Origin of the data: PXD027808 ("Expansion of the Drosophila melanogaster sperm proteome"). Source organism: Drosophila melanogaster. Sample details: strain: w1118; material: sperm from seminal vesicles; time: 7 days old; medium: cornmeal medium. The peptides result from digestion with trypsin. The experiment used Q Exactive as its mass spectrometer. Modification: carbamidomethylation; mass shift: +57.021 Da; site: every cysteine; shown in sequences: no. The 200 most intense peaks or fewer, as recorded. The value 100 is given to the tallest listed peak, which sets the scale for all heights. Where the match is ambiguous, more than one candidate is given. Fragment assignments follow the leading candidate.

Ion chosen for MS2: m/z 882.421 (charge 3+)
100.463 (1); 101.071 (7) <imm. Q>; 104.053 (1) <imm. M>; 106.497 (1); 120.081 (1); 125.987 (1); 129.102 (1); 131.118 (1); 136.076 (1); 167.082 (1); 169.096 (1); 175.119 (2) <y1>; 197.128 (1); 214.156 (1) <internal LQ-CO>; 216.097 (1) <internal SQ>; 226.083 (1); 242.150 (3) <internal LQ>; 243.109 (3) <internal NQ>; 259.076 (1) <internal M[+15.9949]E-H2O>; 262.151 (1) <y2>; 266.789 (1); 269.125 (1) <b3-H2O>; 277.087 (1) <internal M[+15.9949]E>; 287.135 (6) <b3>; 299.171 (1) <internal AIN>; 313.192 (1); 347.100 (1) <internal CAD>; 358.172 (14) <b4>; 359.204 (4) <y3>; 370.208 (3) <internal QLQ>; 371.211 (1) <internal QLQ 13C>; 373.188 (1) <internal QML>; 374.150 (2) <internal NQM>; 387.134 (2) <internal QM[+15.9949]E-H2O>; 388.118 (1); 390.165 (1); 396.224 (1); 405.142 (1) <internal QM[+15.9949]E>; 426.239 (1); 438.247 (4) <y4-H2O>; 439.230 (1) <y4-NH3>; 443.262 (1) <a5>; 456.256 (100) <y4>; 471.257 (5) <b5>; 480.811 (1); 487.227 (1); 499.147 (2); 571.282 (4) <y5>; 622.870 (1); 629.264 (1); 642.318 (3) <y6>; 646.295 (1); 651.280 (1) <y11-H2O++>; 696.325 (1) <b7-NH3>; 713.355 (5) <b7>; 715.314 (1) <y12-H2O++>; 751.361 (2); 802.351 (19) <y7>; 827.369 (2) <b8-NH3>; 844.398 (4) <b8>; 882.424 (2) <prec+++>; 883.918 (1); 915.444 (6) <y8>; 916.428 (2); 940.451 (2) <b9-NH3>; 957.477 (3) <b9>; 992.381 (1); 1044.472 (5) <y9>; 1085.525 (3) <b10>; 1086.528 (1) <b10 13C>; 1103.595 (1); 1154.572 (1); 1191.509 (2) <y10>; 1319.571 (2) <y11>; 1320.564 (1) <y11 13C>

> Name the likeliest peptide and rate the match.
ASQAINQMLQLQQM[+15.9949]EICADPPSR
Estimated probability: 99%
Close rivals: nothing close